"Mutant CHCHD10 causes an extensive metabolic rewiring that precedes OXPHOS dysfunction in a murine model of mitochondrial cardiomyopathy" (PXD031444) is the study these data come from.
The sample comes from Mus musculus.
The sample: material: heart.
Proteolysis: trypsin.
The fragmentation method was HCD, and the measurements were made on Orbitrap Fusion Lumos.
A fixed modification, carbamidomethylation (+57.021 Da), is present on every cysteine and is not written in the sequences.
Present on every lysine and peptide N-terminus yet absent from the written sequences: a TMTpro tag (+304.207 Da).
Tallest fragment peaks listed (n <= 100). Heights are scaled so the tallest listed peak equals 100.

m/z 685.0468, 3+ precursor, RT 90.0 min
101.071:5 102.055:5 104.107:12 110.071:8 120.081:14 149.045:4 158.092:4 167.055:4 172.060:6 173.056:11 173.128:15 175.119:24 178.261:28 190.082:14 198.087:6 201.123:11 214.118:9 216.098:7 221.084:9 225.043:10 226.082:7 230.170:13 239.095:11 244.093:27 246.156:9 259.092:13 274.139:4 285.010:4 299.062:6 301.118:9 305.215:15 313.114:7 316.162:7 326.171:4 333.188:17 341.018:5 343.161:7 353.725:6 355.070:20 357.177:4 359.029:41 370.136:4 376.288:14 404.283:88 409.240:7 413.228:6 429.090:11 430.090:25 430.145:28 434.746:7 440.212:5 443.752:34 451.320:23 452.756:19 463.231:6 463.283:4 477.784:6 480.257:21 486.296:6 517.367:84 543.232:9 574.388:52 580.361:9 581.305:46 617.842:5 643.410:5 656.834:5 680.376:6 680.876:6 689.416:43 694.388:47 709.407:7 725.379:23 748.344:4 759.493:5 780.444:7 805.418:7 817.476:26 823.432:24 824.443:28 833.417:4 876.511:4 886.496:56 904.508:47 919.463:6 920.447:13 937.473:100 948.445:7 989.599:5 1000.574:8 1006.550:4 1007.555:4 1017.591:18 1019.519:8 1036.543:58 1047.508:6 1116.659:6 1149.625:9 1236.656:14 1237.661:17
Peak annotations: 175.12 -> y1 +R; 246.16 -> y2 +A; 333.19 -> y3 +S; 480.26 -> y4 +F; 581.31 -> y5 +T; 694.39 -> y6 +L; 823.43 -> y7 +E; 937.47 -> y8 +N; 1036.54 -> y9 +V; 1149.63 -> y10 +L; 1236.66 -> y11 +S; 404.28 -> b1 +V; 517.37 -> b2 +I; 574.39 -> b3 +G; 689.42 -> b4 +N[+0.9840]; 817.48 -> b5 +Q; 904.51 -> b6 +S; 1017.59 -> b7 +L; 1116.66 -> b8 +V; 158.09 -> y1-NH3; 316.16 -> y3-NH3; 463.23 -> y4-NH3; 805.42 -> y7-H2O; 919.46 -> y8-H2O; 920.45 -> y8-NH3; 1019.52 -> y9-NH3; 886.50 -> b6-H2O; 376.29 -> a1; 876.51 -> a6; 989.60 -> a7; 173.06 -> internal-GN[+0.9840]; 173.13 -> internal-SL-CO; 198.09 -> internal-QS-H2O; 201.12 -> internal-SL; 214.12 -> internal-VN; 216.10 -> internal-QS; 244.09 -> internal-N[+0.9840]Q; 343.16 -> internal-VNE; 357.18 -> internal-NEL; 101.07 -> immonium Q; 102.06 -> immonium E; 120.08 -> immonium F; 305.22 -> tag ion; 1237.66 -> y11 isotope
Assignment: VIGN[+0.9840]QSLVNELTFSAR, probability 99%
PTMs: deamidation on N4 | Molecular formula: C84[13C]7H150N22[15N]2O29 | Error: +0.5 ppm | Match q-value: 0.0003 | From protein: Delta(3,5)-Delta(2,4)-dienoyl-CoA isomerase, mitochondrial (Ech1, O35459) | Protein positions: 214-229 | Protein's organism: Mus musculus | Residues the ladder does not order: none